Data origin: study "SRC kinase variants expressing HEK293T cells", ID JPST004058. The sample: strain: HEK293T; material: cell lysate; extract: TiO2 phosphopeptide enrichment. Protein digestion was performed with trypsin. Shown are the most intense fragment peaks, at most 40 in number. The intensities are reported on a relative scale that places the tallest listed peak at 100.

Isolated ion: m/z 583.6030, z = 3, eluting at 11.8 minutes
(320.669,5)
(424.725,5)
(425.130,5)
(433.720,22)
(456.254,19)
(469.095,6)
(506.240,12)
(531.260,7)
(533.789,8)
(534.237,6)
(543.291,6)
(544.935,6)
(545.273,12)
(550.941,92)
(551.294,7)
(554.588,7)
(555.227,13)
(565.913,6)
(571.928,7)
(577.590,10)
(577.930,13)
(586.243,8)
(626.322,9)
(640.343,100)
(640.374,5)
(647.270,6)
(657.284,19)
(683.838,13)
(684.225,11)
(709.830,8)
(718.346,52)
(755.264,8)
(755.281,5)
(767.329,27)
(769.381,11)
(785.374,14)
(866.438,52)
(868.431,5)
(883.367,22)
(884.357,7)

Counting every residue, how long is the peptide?
16 residues long.

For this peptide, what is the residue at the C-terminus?
It is arginine (R).

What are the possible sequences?
#1 SKS[Phospho]DGEAKPEPSPSPR, probability 98%

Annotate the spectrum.
  640.34 y6
  550.94 parent-H3PO4³⁺
  866.44 y8
  718.35 y14-H3PO4²⁺
  767.33 y14²⁺
  883.37 b8
  433.72 y8²⁺
  456.25 y4
  657.28 b7-H3PO4
  785.37 b8-H3PO4
  577.93 parent-NH3³⁺
  683.84 y13²⁺
  555.23 b10²⁺
  506.24 b10-H3PO4²⁺
  684.23 b6
  769.38 y7
  577.59 parent-H2O³⁺
  626.32 y12²⁺
  755.26 b7
  586.24 b6-H3PO4
  554.59 y15³⁺
  647.27 b12²⁺
  469.10 internal S[Phospho]DGE
  543.29 y5
  424.73 y8-H2O²⁺
  320.67 y6²⁺